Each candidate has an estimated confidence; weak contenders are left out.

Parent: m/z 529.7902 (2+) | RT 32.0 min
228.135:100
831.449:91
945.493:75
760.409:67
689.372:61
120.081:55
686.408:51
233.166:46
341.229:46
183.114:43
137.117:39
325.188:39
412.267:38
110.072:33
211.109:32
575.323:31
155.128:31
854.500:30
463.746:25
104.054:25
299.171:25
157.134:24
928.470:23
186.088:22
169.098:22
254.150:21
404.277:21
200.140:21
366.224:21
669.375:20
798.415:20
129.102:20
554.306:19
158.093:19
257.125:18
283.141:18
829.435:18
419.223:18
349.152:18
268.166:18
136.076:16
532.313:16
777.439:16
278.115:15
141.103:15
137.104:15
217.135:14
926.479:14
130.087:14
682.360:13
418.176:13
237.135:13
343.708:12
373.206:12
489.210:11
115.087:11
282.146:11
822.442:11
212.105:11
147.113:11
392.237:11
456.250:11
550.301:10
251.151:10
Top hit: INAANYASVK(+8.01) (confidence 99%)
PTMs: a heavy SILAC label on K10
Monoisotopic mass: 1057.5648 Da
Mass error: +1.0 ppm
Backbone bonds with an ion: 7 of 9
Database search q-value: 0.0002
Source protein: Putative protein-lysine deacylase ABHD14B (ABHD14B, Q96IU4)
Precursor neutral mass: 1057.566 Da
Residues whose order the peaks leave open: N5-Y6, S8-V9
Fragment matches: y1 +K(+8.01) (155.128) | y3 +SV (341.229) | y4 +A (412.267) | y6 +NY (689.372) | y7 +A (760.409) | y8 +A (831.449) | y9 +N (945.493) | b2 +IN (228.135) | b3 +A (299.171) | y1-H2O (137.117) | y9-NH3 (928.470) | b2-NH3 (211.109) | b3-NH3 (282.146) | a2 (200.140) | NA-CO internal (158.093) | NA internal (186.088) | NAA internal (257.125) | NY internal (278.115) | ANY internal (349.152) | immonium Y (136.076)

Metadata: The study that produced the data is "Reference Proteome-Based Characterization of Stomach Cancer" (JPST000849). Species: Homo sapiens. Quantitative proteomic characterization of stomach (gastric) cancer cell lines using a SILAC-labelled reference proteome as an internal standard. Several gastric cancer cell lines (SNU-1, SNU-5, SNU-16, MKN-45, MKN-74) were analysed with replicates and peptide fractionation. The sample: strain: SNU-16; material: cells; health: stomach cancer; fraction: fraction 6. Peptides were generated by digestion with trypsin. Mass spectrometer: Q Exactive. Fragmentation method: HCD.